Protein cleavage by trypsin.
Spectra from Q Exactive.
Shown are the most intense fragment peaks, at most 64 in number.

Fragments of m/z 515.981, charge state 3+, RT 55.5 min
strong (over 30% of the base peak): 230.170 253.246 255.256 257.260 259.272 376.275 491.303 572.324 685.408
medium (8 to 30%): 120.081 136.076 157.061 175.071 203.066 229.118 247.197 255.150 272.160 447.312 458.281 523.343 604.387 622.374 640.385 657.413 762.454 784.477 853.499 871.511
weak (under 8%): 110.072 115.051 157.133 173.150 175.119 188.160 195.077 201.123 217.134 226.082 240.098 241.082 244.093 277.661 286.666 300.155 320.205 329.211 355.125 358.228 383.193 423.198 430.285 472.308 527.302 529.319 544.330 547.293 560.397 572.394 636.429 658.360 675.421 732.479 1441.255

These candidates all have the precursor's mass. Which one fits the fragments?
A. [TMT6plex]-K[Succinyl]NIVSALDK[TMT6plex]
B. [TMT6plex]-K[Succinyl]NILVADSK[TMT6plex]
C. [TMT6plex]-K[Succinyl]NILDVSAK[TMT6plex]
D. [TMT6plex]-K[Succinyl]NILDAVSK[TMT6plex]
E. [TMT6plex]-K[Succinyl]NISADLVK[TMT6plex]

The answer is A, [TMT6plex]-K[Succinyl]NIVSALDK[TMT6plex]. Matches among the b and y ions: 11 for A, 5 for B, 6 for C, 5 for D and 5 for E.

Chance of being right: 90%
Explained peaks: 230.170 [whole tag], 272.160 [internal SAL], 277.661 [b2-H2O++], 286.666 [b2++], 300.155 [internal ALD], 329.211 [y4-H2O++], 376.275 [y1], 430.285 [a1], 458.281 [b1], 491.303 [y2], 544.330 [a2], 572.324 [b2], 604.387 [y3], 657.413 [a3], 675.421 [y4], 685.408 [b3], 762.454 [y5], 784.477 [b4], 853.499 [b5-H2O], 871.511 [b5]